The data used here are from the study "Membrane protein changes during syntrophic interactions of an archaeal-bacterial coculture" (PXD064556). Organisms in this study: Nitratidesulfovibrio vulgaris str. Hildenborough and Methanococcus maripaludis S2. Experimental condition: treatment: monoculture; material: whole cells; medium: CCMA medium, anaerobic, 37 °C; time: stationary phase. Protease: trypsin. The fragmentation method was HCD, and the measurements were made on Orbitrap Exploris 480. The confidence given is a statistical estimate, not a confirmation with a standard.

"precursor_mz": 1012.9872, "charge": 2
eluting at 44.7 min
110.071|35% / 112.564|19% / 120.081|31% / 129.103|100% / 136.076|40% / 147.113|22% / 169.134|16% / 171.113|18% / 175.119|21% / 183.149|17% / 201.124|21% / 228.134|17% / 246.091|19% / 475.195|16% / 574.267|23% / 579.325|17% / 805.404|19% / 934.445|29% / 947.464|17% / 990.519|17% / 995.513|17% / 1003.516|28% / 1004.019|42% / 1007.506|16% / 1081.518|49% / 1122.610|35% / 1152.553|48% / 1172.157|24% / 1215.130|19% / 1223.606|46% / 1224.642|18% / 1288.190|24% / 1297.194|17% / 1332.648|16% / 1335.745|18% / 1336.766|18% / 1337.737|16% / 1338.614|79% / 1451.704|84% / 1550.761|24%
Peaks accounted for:
175.119,y(1) +R
805.404,y(7)
934.445,y(8) +E
1081.518,y(9) +F
1152.553,y(10) +A
1223.606,y(11) +A
1338.614,y(12) +D
1451.704,y(13) +I
1550.761,y(14) +V
947.464,y(17)^2+ +NTQ
246.091,b(2) +MN
475.195,b(4) +TQ
574.267,b(5) +V
228.134,internal QV
120.081,immonium F
Top candidate: MNTQVIDAAFEMINSGQR, probability 50%; else MNTQVLDAAFEMINSGQR, probability 50%